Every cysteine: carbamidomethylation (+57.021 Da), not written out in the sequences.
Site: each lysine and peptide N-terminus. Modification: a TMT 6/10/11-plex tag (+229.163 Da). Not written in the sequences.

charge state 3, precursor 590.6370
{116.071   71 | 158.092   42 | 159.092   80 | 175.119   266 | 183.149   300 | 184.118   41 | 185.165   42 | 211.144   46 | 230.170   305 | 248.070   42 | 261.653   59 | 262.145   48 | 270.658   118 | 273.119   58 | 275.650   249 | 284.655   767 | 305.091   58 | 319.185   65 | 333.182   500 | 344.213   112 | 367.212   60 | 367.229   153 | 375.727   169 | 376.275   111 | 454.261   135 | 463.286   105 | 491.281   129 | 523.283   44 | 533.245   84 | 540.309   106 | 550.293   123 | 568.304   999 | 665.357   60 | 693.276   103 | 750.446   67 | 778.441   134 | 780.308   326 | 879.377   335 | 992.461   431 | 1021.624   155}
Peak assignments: y1 +R at 175.119; y4 +GWD at 533.245; y5 +C at 693.276; y6 +S at 780.308; y7 +V at 879.377; y8 +I at 992.461; b1 +H at 367.229; b1^2+ at 184.118; b2 +S at 454.261; b3 +N at 568.304; b3^2+ at 284.655; b4 +P at 665.357; b4^2+ at 333.182; b5 +I at 778.441; y1-NH3 at 158.092; y2-NH3 at 273.119; b3-H2O at 550.293; b3-H2O^2+ at 275.650; a3 at 540.309; a5 at 750.446; PI-CO internal at 183.149; PI internal at 211.144; SC internal at 248.070; SCG internal at 305.091; imm W at 159.092; tag ion at 230.170
Plausible peptides:
- HSNPIIVSCGWDR, probability 99%
Formula: C74[13C]4H121N22[15N]O22S
Precursor error: +0.6 ppm
Bonds covered: 10 of 12
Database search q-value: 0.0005
Taxon: Drosophila melanogaster

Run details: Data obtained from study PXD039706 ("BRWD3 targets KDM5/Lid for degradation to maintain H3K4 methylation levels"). Sample from Drosophila melanogaster. Recorded for this sample: material: embryos; time: 18-24 h after egg laying; extract: anti-HA immunoprecipitation; mixed conditions: BRWD3-HA IP and Oregon-R control IP, 3 replicates each. Digestion was done with trypsin. Recorded with HCD fragmentation (instrument: Orbitrap Fusion).